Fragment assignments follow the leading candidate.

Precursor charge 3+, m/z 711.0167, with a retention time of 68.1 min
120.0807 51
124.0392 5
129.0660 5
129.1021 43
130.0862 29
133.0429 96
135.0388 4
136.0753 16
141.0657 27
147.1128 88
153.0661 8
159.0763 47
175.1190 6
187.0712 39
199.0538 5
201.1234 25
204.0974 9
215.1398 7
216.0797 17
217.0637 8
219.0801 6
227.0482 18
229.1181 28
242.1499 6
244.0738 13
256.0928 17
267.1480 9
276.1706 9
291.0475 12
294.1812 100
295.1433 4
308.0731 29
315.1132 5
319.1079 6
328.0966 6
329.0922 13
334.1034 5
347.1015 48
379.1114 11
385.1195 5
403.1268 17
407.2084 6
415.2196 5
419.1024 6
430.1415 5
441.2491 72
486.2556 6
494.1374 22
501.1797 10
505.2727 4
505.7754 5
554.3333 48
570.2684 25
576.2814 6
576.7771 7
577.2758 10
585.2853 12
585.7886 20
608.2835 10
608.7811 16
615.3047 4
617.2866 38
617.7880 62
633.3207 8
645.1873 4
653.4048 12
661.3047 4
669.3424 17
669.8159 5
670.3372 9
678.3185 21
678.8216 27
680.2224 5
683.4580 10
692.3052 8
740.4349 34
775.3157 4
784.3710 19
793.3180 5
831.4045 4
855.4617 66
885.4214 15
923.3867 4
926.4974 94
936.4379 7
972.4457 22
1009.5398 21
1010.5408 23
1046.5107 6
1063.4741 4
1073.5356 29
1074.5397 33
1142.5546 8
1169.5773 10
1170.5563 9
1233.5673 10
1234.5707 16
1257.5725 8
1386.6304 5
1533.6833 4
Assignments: imm. F at 120.0807, imm. Y at 136.0753, y1 at 175.1190, a2 at 201.1234, b2 at 229.1181, y3 at 407.2084, y4 at 570.2684, b11-NH3++ at 615.3047, y5 at 669.3424, y6 at 784.3710, y14++ at 831.4045, y7 at 885.4214, y8 at 972.4457, b9 at 1046.5107, y10 at 1142.5546, y11 at 1257.5725, y12 at 1386.6304, y13 at 1533.6833
Plausible peptides:
  VELQKFEDGLSTDVYTMR | very likely
Modifications: none; Formula: C93H147N23O32S; Mass error: -1.0 ppm; Bonds covered: 14 of 17; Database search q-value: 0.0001; Protein match: Complement C3 (LOC127354389, A0A8C4HN87); Position in protein: 1522-1539; Precursor neutral mass: 2130.028 Da
Looks chimeric with: GEC(cam)M(ox)ADSVLFFK, charge 2, m/z 710.32; its peaks: y1 at 147.1128, b2 at 187.0712, y2 at 294.1812, b3 at 347.1015, y3 at 441.2491, b4 at 494.1374, y4 at 554.3333, y5 at 653.4048, y6 at 740.4349, y7 at 855.4617, y8 at 926.4974, y9 at 1073.5356, y10 at 1233.5673

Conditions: Species of origin: Dicentrarchus labrax. Sample conditions: material: blood serum. Cleaved with trypsin. For these measurements the instrument was Orbitrap Exploris 480.